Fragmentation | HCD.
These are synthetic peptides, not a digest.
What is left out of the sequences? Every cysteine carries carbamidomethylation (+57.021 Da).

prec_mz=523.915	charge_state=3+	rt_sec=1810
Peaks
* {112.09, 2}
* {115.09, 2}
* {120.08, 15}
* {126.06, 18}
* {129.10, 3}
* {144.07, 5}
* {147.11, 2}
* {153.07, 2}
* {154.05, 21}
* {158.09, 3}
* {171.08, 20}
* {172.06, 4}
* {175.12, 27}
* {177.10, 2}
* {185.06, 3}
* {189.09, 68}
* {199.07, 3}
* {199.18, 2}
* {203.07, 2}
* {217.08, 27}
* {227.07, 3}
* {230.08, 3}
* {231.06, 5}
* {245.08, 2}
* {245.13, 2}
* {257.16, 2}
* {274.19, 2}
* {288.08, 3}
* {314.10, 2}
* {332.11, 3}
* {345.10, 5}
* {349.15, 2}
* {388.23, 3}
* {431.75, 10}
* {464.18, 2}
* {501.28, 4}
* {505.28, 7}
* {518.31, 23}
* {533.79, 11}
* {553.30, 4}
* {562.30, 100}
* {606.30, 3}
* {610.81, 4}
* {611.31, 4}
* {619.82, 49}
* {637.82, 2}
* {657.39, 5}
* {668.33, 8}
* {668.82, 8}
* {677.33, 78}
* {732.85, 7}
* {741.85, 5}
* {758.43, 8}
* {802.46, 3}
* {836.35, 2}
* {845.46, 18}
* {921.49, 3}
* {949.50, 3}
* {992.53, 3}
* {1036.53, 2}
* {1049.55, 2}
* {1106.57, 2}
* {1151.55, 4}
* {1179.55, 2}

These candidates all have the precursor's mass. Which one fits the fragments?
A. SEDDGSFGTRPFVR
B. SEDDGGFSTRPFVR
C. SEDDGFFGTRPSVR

B
The b and y ion matches total 11 for A, 13 for B and 9 for C.

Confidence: 99%
Peak identities: 562.30: y(10)^2; 677.33: y(12)^2; 189.09: a(2); 619.82: y(11)^2; 175.12: y(1); 217.08: b(2); 518.31: y(4); 845.46: y(7)-NH3; 120.08: imm. F; 533.79: y(9)^2; 431.75: y(7)^2; 668.82: y(12)-NH3^2; 668.33: y(12)-H2O^2; 758.43: y(6)-NH3; 732.85: y(13)-H2O^2; 505.28: y(8)^2; 345.10: DDGG internal; 657.39: y(5)-NH3; 741.85: y(13)^2; 231.06: DD internal; 611.31: y(11)-NH3^2; 610.81: y(11)-H2O^2; 553.30: y(10)-H2O^2; 501.28: y(4)-NH3; 199.07: b(2)-H2O; 332.11: b(3); 288.08: DDG internal; 227.07: ED-H2O internal; 992.53: y(8)-NH3; 230.08: DGG internal; 388.23: y(6)^2; 158.09: y(1)-NH3; 203.07: DD-CO internal; 257.16: y(2)-NH3; 349.15: GGFS internal; 112.09: imm. R-NH3; 1049.55: y(9)-NH3; 314.10: b(3)-H2O; 1106.57: y(10)-NH3; 245.13: PF internal; 245.08: ED internal; 274.19: y(2)